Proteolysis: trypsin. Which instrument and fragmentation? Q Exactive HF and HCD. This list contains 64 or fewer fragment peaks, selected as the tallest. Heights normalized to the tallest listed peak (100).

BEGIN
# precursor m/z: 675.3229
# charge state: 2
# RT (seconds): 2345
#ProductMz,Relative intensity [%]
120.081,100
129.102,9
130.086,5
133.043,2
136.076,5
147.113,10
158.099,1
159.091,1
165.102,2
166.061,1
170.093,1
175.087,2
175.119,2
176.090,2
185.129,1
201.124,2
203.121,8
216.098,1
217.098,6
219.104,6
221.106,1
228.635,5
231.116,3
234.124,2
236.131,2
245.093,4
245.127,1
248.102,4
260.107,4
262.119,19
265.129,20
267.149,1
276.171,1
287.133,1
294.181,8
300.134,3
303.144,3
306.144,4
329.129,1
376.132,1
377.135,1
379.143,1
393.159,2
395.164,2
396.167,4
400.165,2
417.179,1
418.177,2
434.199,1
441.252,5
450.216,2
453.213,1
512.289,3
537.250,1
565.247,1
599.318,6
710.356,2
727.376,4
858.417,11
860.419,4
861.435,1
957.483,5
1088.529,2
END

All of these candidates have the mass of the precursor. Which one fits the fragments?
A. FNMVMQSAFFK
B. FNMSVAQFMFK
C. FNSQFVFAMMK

Option A, FNMVMQSAFFK. The b and y ions that match come to 11 for A, 6 for B and 3 for C.

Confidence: 0.99
Explained peaks: imm. F (120.081), y1-H2O (129.102), y1-NH3 (130.086), y1 (147.113), internal MV-CO (203.121), internal QS (216.098), internal MV (231.116), a2 (234.124), b2-NH3 (245.093), internal MQ (260.107), b2 (262.119), y2-H2O (276.171), internal QSA (287.133), y2 (294.181), internal SAF (306.144), b3-NH3 (376.132), b3 (393.159), internal MQSA (418.177), y3 (441.252), internal SAFF (453.213), y4 (512.289), y5 (599.318), y6-NH3 (710.356), y6 (727.376), y7 (858.417), y8 (957.483), y9 (1088.529)